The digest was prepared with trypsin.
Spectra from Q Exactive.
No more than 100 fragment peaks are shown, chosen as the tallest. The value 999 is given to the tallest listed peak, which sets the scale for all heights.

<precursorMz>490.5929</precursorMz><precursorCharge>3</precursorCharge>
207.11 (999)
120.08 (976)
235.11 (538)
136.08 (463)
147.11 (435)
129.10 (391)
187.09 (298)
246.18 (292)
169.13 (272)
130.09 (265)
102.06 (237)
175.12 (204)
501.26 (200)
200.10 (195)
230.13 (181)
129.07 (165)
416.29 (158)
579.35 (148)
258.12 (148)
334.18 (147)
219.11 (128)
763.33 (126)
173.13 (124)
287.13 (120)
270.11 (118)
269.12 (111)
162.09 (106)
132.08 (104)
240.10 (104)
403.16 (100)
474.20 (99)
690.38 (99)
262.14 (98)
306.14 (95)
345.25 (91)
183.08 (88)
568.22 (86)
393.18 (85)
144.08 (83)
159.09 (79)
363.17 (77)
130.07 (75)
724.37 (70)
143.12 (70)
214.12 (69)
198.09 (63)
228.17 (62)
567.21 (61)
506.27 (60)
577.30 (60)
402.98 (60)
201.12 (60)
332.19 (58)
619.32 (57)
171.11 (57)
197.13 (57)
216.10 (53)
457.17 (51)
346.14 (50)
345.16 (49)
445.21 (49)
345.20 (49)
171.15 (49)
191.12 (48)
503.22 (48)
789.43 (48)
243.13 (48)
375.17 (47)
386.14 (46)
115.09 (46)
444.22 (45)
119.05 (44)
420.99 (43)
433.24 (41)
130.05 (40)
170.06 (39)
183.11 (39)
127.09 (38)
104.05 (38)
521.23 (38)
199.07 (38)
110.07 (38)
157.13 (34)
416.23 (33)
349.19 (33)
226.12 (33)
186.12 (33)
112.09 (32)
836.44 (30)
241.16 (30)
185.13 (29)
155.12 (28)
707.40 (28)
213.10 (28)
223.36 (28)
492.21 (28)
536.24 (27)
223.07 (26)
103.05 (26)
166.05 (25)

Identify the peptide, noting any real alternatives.
1. SFAQSLEQYAVVK: near certain, 99%

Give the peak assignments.
| m/z | ion |
|---|---|
| 102.06 | imm(E) |
| 120.08 | imm(F) |
| 129.10 | y_1-H2O |
| 130.09 | y_1-NH3 |
| 136.08 | imm(Y) |
| 143.12 | int AV-CO |
| 147.11 | y_1 |
| 171.11 | int AV |
| 173.13 | y_3(2+) |
| 183.11 | int SL-H2O |
| 191.12 | int FA-CO |
| 198.09 | int QS-H2O |
| 200.10 | int AQ |
| 201.12 | int SL |
| 207.11 | a_2 |
| 216.10 | int QS |
| 219.11 | int FA |
| 228.17 | y_2-H2O |
| 235.11 | b_2 |
| 243.13 | int LE |
| 246.18 | y_2 |
| 269.12 | int AQS-H2O |
| 287.13 | int AQS |
| 306.14 | b_3 |
| 334.18 | int YAV |
| 345.25 | y_3 |
| 363.17 | int QYA |
| 416.29 | y_4 |
| 492.21 | int EQYA |
| 503.22 | b_5-H2O |
| 521.23 | b_5 |
| 579.35 | y_5 |
| 690.38 | y_6-NH3 |
| 707.40 | y_6 |
Another precursor seems to contribute: AWFALMDK [z=2] - b_2 258.12, y_2 262.14, y_3 393.18, y_4 506.27, y_5 577.30, y_6 724.37